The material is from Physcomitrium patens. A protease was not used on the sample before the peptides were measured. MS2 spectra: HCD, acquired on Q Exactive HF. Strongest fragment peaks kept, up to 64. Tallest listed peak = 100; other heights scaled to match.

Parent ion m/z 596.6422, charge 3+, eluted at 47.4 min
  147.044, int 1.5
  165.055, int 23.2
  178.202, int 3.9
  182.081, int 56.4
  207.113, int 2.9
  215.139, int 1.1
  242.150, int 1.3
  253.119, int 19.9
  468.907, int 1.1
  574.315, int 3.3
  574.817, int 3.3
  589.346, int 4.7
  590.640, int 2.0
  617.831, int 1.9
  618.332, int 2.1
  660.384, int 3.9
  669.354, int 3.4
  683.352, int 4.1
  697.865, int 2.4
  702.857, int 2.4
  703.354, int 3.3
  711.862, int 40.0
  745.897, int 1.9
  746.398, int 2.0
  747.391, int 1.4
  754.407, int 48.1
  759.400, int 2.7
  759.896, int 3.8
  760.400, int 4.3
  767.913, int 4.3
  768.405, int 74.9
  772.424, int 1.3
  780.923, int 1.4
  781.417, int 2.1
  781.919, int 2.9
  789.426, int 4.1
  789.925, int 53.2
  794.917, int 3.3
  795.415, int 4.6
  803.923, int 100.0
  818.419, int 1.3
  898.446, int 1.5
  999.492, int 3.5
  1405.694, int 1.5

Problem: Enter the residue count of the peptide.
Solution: It has 16 residues.

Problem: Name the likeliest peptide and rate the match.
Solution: RVYLGAETTRSMGLAY
How sure: firm

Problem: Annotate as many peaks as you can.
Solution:
mz,ion
182.081,y1
242.150,internal-LGA
253.119,y2
574.315,b10^2
574.817,b10^2 isotope
589.346,b5
590.640,p-H2O^3
617.831,b11^2
618.332,b11^2 isotope
660.384,b6
683.352,b12^2
702.857,b13-H2O^2
703.354,b13-NH3^2
711.862,b13^2
759.400,b14-H2O^2
759.896,b14-NH3^2
760.400,b14-NH3^2 isotope
768.405,b14^2
789.426,b7
794.917,b15-H2O^2
795.415,b15-NH3^2
803.923,b15^2
898.446,y8
999.492,y9
1405.694,b13-NH3

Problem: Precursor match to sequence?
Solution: With a calculated m/z of 596.6418, the error comes to +0.7 ppm.

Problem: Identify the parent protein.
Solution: Photosystem I iron-sulfur center (psaC, Q6YXQ2), residues 66 to 81.